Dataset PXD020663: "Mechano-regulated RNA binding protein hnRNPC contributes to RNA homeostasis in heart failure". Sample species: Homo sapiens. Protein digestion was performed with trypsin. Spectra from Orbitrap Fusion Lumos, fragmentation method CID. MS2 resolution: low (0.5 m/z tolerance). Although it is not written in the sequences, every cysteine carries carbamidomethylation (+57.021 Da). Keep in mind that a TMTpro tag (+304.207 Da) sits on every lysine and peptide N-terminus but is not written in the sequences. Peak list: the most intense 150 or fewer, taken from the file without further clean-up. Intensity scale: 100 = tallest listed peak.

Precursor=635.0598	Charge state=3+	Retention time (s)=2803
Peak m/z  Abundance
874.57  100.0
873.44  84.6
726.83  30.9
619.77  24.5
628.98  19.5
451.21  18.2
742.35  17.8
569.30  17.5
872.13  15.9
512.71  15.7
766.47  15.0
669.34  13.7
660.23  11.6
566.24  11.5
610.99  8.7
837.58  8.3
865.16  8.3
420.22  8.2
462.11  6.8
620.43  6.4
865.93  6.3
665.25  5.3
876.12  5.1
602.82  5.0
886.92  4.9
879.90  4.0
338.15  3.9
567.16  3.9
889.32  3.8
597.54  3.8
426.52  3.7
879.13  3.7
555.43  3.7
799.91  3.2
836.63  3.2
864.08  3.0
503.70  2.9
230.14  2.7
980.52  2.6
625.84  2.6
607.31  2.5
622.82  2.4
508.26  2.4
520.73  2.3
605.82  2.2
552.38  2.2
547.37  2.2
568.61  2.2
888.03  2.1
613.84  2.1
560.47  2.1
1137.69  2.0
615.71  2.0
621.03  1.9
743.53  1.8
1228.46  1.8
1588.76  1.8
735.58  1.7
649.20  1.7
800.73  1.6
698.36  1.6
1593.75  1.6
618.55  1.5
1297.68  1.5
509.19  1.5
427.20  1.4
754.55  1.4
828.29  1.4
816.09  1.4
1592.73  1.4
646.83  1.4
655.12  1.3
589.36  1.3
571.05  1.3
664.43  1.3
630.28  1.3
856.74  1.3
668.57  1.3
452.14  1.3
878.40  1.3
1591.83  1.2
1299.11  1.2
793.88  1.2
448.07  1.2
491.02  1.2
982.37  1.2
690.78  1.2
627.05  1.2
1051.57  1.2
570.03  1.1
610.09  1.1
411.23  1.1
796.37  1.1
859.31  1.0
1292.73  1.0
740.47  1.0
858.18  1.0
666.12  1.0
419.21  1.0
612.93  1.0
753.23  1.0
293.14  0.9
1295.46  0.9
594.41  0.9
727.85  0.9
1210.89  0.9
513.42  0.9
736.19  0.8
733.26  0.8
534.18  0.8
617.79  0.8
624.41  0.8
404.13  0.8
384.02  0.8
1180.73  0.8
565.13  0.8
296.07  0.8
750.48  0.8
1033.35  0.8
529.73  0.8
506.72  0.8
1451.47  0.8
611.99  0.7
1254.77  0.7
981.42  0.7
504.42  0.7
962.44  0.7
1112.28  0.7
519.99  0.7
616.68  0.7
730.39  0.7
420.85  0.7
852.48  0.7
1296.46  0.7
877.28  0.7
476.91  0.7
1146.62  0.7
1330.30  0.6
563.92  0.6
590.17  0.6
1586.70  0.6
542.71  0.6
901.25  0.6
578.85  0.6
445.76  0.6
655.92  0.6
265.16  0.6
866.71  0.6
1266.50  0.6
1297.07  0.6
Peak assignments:
- y1 +K, 451.21
- y2 +D, 566.24
- y3 +V, 665.25
- y4 +T, 766.47
- y6 +TL, 980.52
- y8^2 +KA, 742.35
- b1 +D, 420.22
- b4^2 +KAT, 512.71
- b5 +L, 1137.69
- b5^2, 569.30
- b6^2 +T, 619.77
- b7^2 +V, 669.34
- b8^2 +D, 726.83
- b4-H2O^2, 503.70
- b5-H2O^2, 560.47
- b6-H2O^2, 610.99
- b7-H2O^2, 660.23
- precursor-H2O^3, 628.98
- y1 isotope, 452.14
- y2 isotope, 567.16
- y3 isotope, 666.12
- y6 isotope, 981.42
What it could be: {"DKATLTVDK": "99%"}
Elemental formula: C66[13C]21H150N14[15N]6O25 | Error: -1.7 ppm | Residues whose order the peaks leave open: K2-A3